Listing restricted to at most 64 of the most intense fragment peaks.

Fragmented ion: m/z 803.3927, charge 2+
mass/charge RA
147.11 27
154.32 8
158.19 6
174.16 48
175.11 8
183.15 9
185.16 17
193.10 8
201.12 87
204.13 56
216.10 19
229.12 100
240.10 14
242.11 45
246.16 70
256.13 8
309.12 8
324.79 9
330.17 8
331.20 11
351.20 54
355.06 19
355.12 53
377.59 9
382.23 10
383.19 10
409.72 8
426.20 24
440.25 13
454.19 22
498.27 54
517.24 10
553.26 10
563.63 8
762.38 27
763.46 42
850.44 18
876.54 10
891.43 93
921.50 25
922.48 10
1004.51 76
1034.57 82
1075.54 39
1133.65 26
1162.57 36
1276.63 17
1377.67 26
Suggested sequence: VETNSALETYFFGK
Certainty: high
Alternative assignments: nothing close
Mods: none
Formula: C74H108N16O24
Error: -0.9 ppm
Cleavages seen: 11 of 13
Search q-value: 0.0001
Species: Caenorhabditis elegans
Measured neutral mass: 1604.771 Da
Fragment annotation: y1 (147.11), a2 (201.12), y2 (204.13), int. TN (216.10), b2 (229.12), b3 (330.17), y3 (351.20), b4-H2O (426.20), y4 (498.27), y6 (762.38), y7 (891.43), y8 (1004.51), y9 (1075.54), y10 (1162.57), y11 (1276.63), y12 (1377.67)

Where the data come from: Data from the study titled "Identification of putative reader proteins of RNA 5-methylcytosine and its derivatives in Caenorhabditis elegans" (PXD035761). The biological source of the sample is Caenorhabditis elegans. Sample conditions: material: whole worm lysate, RNA bait pulldown; time: gravid adult; medium: NGM plates with E. coli HB101. Cleavage enzyme: trypsin. Acquired on Q Exactive. Peaks come from MaxQuant's processed lists, in which most multiply charged fragments are given as 1+.